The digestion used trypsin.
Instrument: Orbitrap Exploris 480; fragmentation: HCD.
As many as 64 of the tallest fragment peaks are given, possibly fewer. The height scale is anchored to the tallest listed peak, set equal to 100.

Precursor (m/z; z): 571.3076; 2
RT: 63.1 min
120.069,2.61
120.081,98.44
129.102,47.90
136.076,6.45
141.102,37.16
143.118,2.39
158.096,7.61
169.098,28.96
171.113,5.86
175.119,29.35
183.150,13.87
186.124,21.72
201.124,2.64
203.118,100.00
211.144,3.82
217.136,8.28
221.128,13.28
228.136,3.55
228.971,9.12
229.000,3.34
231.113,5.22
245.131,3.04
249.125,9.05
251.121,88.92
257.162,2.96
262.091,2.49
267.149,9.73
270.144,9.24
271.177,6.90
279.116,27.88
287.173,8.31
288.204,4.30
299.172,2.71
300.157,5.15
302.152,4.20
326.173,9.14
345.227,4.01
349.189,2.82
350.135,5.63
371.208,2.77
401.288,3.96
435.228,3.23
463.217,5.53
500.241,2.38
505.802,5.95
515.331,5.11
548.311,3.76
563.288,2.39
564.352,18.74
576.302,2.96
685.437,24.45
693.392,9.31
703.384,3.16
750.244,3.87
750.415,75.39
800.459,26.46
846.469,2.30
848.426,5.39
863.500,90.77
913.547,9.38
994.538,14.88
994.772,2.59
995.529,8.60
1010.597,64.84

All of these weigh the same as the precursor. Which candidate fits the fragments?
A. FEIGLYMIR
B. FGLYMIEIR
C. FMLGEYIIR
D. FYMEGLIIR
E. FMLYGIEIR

C, which is FMLGEYIIR.

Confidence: 99%
Fragment matches:
120.081: imm(F)
863.500: y7+
251.121: a2+
750.415: y6+
175.119: y1+
279.116: b2+
564.352: y4+
994.538: y8+
693.392: y5+
217.136: int(ML-CO)
271.177: y2-NH3+
136.076: imm(Y)
171.113: int(LG)
350.135: int(GEY)
463.217: int(LGEY)
300.157: int(LGE)
288.204: y2+
302.152: int(MLG)
401.288: y3+
245.131: int(ML)
143.118: int(LG-CO)
846.469: y7-NH3+